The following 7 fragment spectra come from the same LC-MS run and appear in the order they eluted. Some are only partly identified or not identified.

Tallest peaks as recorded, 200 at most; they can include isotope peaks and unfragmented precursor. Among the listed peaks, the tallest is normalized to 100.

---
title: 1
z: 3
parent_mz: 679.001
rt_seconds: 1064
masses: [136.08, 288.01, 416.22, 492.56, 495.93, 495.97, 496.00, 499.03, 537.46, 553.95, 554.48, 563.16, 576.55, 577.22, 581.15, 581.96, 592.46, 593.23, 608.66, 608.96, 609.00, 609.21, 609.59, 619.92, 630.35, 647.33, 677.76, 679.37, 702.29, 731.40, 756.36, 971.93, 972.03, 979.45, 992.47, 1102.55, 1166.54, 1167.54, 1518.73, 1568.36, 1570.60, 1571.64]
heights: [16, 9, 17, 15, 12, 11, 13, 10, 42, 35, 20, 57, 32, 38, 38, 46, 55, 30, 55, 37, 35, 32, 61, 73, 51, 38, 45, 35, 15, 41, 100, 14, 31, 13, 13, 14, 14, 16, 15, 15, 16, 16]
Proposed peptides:
1. ERPSASQISSNM[+15.9949]TTISGPR (0.90)
Elemental formula: C81H139N27O32S
Bonds covered: 6 of 18
Residues the ladder does not order: E1-Q7, N11-M12, T14-I15, S16-R19
Ions assigned: y4 at 416.22; y6 at 630.35; y7 at 731.40; b7 at 756.36; y9 at 992.47; y11-64 at 1102.55; y11 at 1166.54; y11 M+1 at 1167.54

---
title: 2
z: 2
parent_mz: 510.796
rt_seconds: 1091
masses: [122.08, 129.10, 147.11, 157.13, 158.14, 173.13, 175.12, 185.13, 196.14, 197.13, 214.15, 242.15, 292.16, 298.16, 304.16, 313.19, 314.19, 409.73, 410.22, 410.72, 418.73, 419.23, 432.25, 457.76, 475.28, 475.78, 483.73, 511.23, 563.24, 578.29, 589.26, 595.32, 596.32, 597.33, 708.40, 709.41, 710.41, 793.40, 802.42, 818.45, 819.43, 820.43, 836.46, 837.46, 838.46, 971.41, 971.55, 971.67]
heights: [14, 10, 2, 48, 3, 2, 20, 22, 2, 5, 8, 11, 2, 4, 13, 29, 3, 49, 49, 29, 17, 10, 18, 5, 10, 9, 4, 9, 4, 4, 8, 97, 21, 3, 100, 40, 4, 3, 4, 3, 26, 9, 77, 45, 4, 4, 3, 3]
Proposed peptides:
1. ALQIYKER (0.99)
Elemental formula: C46H77N13O13
Bonds covered: 7 of 7
Residues the ladder does not order: none
Ions assigned: a2 at 157.13; a2 M+1 at 158.14; y1 at 175.12; b2 at 185.13; internal LQ-28 at 214.15; internal LQ at 242.15; internal YK at 292.16; y4^2+ at 298.16; y2 at 304.16; b3 at 313.19; b3 M+1 at 314.19; y6-18^2+ at 409.73; y6-17^2+ at 410.22; y6-17^2+ M+1 at 410.72; y6^2+ at 418.73; y6^2+ M+1 at 419.23; y3 at 432.25; y7^2+ at 475.28; y7^2+ M+1 at 475.78; y4-17 at 578.29; y4 at 595.32; y4 M+1 at 596.32; y4 M+2 at 597.33; y5 at 708.40; y5 M+1 at 709.41; y5 M+2 at 710.41; y6-18 at 818.45; y6-17 at 819.43; y6-17 M+1 at 820.43; y6 at 836.46; y6 M+1 at 837.46; y6 M+2 at 838.46

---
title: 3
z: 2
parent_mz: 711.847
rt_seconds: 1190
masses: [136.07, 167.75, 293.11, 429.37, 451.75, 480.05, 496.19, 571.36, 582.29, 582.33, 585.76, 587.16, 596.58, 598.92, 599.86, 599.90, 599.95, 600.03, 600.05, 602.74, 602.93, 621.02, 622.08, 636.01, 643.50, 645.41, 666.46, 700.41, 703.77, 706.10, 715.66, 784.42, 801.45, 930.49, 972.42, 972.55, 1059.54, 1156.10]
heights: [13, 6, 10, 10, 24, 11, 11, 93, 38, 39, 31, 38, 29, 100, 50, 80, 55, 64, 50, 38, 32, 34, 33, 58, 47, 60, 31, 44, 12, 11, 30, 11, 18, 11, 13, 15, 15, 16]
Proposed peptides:
1. AEYEETGAVIANR (0.90)
Elemental formula: C60H95N17O23
Bonds covered: 4 of 12
Residues the ladder does not order: A1-Y3, G7-R13
Ions assigned: immonium Y at 136.07; y7 at 700.41; y8-17 at 784.42; y8 at 801.45; y9 at 930.49; y10 at 1059.54

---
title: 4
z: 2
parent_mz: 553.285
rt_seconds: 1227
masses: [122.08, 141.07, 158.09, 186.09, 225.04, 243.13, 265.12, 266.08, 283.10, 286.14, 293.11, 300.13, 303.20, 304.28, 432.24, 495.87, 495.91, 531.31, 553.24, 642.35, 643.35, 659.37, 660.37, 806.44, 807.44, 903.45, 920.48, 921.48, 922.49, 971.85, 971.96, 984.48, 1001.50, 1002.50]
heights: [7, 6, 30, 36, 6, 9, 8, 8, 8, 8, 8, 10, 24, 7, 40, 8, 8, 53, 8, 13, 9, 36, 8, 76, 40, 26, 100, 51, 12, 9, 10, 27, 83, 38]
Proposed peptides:
1. NANFQVEGVK (0.99)
Elemental formula: C48H76N14O16
Bonds covered: 6 of 9
Residues the ladder does not order: N1-A2, G8-K10
Ions assigned: a2 at 158.09; b2 at 186.09; b3-17 at 283.10; internal VEG at 286.14; b3 at 300.13; y3 at 303.20; y4 at 432.24; y5 at 531.31; y6-17 at 642.35; y6-17 M+1 at 643.35; y6 at 659.37; y6 M+1 at 660.37; y7 at 806.44; y7 M+1 at 807.44; y8-17 at 903.45; y8 at 920.48; y8 M+1 at 921.48; y8 M+2 at 922.49

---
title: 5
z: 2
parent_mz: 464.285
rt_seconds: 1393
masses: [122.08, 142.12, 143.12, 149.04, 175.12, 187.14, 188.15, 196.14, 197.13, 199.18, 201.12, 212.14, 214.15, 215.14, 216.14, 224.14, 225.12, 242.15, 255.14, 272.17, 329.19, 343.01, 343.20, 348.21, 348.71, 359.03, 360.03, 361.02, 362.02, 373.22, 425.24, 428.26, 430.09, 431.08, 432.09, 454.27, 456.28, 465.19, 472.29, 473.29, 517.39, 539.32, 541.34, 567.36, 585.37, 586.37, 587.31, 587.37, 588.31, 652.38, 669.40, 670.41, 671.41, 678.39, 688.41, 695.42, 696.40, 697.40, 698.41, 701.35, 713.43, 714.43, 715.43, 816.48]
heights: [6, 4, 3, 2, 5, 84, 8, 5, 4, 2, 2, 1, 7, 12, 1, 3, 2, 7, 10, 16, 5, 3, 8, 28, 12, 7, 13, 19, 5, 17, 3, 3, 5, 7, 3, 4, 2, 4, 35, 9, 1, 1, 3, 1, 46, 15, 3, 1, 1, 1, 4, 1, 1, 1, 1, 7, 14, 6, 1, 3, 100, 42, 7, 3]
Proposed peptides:
1. TIQLVTPR (0.99)
Elemental formula: C41H74N12O12
Bonds covered: 6 of 7
Residues the ladder does not order: T1-I2
Ions assigned: y1 at 175.12; a2 at 187.14; a2 M+1 at 188.15; b2-18 at 197.13; internal VT at 201.12; internal IQ-28 at 214.15; b2 at 215.14; b2 M+1 at 216.14; internal IQ at 242.15; y2-17 at 255.14; y2 at 272.17; b3 at 343.20; y6-18^2+ at 348.21; y6-18^2+ M+1 at 348.71; y3 at 373.22; y4-18 at 454.27; b4 at 456.28; y4 at 472.29; y4 M+1 at 473.29; y5-18 at 567.36; y5 at 585.37; y5 M+1 at 586.37; y5 M+2 at 587.37; y6-18 at 695.42; y6-17 at 696.40; y6-17 M+1 at 697.40; y6-17 M+2 at 698.41; y6 at 713.43; y6 M+1 at 714.43; y6 M+2 at 715.43

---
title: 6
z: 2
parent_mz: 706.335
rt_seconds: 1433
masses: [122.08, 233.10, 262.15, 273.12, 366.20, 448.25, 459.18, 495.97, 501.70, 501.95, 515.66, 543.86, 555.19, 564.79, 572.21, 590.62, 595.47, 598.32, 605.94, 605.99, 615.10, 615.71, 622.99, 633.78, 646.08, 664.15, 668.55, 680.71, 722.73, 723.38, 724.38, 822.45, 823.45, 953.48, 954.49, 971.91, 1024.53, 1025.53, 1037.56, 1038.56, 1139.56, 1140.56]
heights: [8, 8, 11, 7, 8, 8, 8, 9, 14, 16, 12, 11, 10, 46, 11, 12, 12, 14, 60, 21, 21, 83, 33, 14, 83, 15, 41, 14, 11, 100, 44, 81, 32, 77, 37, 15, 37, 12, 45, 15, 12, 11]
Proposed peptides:
1. TGNDAMVFQSVSR (0.99)
Elemental formula: C58H94N18O21S
Bonds covered: 7 of 12
Residues the ladder does not order: T1-N3, F8-Q9, S10-V11, S12-R13
Ions assigned: y2 at 262.15; b3 at 273.12; y4 at 448.25; b5 at 459.18; b6-18 at 572.21; y6 at 723.38; y6 M+1 at 724.38; y7 at 822.45; y7 M+1 at 823.45; y8 at 953.48; y8 M+1 at 954.49; y9 at 1024.53; y9 M+1 at 1025.53; y10 at 1139.56; y10 M+1 at 1140.56

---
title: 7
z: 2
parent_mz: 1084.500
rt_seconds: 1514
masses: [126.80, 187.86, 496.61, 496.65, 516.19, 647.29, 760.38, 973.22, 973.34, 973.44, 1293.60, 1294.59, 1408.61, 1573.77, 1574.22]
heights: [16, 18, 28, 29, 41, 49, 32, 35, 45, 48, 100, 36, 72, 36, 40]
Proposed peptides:
1. SETSELIDPSVADSM[+15.9949]ISENK (0.60)
Ions assigned: b5-18 at 516.19; b6 at 647.29; b7 at 760.38; y12 at 1293.60; y12 M+1 at 1294.59; y13 at 1408.61

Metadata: This sample is of Spironucleus salmonicida origin. Protease for the digest: trypsin. The mass spectrometer used for acquisition was Orbitrap Fusion Lumos.